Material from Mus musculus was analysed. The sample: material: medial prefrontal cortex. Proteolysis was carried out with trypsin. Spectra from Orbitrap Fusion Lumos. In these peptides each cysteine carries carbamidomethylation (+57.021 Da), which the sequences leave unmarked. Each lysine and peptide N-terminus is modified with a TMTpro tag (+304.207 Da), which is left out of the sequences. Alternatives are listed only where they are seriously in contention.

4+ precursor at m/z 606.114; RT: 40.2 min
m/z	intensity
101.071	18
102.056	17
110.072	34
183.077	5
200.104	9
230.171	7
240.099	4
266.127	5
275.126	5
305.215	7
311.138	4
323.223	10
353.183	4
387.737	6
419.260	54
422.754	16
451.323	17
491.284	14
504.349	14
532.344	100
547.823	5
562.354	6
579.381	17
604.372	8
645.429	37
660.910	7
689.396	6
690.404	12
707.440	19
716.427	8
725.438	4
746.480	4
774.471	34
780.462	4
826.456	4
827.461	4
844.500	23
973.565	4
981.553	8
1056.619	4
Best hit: NLLEAQQLLLHHQQK (99%)
Molecular formula: C96[13C]14H183N27[15N]4O29
Calculated monoisotopic mass: 2420.4149 Da
Explained intensity: 87%
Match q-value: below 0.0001
Source protein: Nesprin-1 (Syne1, Q6ZWR6)
Protein's organism: Mus musculus
Observed mass: 2420.427 Da
Order not shown by the fragments: A5-Q6
Matched peaks: 451.32 y1 | 579.38 y2 | 707.44 y3 | 844.50 y4 | 422.75 y4^2+ | 981.55 y5 | 491.28 y5^2+ | 547.82 y6^2+ | 604.37 y7^2+ | 660.91 y8^2+ | 419.26 b1 | 532.34 b2 | 645.43 b3 | 774.47 b4 | 973.57 b6 | 562.35 y2-17 | 716.43 y9-17^2+ | 780.46 b11-18^2+ | 504.35 a2 | 746.48 a4 | 200.10 AQ internal | 266.13 HQ internal | 275.13 HH internal | 101.07 immonium Q | 102.06 immonium E | 110.07 immonium H | 305.22 cleaved tag